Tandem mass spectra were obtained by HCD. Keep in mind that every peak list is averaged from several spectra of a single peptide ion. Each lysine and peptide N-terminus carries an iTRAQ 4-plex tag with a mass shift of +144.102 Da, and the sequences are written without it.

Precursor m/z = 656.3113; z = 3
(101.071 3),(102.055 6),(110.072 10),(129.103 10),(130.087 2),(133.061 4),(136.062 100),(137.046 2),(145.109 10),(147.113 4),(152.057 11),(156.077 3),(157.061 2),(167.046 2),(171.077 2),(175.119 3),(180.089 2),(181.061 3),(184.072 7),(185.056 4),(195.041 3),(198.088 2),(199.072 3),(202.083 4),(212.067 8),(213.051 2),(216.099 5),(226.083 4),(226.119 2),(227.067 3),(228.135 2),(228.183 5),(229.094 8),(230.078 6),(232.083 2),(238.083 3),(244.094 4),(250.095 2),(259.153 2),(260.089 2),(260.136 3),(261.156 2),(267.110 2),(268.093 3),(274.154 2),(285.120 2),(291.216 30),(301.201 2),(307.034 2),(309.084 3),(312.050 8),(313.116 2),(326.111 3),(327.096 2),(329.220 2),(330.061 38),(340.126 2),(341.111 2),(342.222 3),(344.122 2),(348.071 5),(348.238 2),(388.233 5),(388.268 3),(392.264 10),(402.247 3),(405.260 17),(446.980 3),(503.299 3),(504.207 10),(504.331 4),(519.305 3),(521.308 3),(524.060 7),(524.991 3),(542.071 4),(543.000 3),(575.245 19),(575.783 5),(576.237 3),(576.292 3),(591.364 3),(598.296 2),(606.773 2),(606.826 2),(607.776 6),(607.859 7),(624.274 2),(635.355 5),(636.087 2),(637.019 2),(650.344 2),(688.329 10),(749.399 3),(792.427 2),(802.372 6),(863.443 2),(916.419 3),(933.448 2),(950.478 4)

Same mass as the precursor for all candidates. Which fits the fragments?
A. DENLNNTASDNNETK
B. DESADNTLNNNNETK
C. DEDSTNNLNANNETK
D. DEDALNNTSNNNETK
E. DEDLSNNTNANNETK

(D)

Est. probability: 99%
What each peak is:
- immonium E, 102.055
- tag ion, 145.109
- b1, 260.136
- y3^2, 261.156
- y1, 291.216
- y2, 392.264
- y3-H2O, 503.299
- b3, 504.207
- y3, 521.308
- b4, 575.245
- y4, 635.355
- b5, 688.329
- y5, 749.399
- b6, 802.372
- y6, 863.443
- b7, 916.419
- y7-NH3, 933.448
- y7, 950.478